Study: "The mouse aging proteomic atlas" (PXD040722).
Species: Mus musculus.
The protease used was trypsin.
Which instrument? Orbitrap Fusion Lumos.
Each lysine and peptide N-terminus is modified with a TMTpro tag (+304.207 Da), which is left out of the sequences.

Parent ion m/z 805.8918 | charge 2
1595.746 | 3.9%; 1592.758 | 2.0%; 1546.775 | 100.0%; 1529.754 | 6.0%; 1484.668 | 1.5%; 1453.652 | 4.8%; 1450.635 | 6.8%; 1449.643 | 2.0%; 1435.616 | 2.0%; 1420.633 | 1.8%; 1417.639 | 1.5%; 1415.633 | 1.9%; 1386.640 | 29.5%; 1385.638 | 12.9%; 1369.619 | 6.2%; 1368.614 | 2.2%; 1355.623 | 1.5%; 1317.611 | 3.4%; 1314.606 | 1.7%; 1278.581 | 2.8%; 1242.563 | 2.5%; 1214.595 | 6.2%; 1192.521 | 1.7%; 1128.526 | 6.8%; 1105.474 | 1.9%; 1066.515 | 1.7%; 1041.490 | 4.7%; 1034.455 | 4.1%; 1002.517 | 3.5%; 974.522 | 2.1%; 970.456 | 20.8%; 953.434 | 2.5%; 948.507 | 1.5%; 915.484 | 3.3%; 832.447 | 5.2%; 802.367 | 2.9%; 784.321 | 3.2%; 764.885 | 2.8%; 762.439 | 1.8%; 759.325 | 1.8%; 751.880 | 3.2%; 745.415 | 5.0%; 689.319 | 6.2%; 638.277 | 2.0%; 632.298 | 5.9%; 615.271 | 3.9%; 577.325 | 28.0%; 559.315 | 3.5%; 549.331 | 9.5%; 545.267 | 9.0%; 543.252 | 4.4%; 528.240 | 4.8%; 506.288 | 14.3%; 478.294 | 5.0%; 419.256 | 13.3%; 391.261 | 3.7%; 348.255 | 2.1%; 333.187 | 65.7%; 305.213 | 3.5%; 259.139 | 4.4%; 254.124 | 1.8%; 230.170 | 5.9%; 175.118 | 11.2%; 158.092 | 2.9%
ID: NSAPASM(ox)SPDGTR [firm]
PTMs: oxidation on M7
Chemical formula: C58[13C]7H108N18[15N]2O25S
Calculated monoisotopic mass: 1609.7691 Da
Explained intensity: 53%
Residues the ladder does not order: P4-A5, P9-D10, G11-T12
Interpreted peaks:
| m/z | ion |
|---|---|
| 175.12 | y1 |
| 333.19 | y3 |
| 545.27 | y5 |
| 632.30 | y6 |
| 1034.46 | y10 |
| 1192.52 | y12 |
| 419.26 | b1 |
| 506.29 | b2 |
| 577.33 | b3 |
| 745.42 | b5 |
| 832.45 | b6 |
| 1066.52 | b8 |
| 1278.58 | b10 |
| 158.09 | y1-NH3 |
| 259.14 | y2-NH3 |
| 528.24 | y5-NH3 |
| 615.27 | y6-NH3 |
| 802.37 | y8-CH4SO |
| 970.46 | y10-CH4SO |
| 1041.49 | y11-CH4SO |
| 1128.53 | y12-CH4SO |
| 559.32 | b3-H2O |
| 915.48 | b7-CH4SO |
| 1002.52 | b8-CH4SO |
| 1214.60 | b10-CH4SO |
| 1317.61 | b11-H2O |
| 391.26 | a1 |
| 478.29 | a2 |
| 549.33 | a3 |
| 305.21 | whole tag |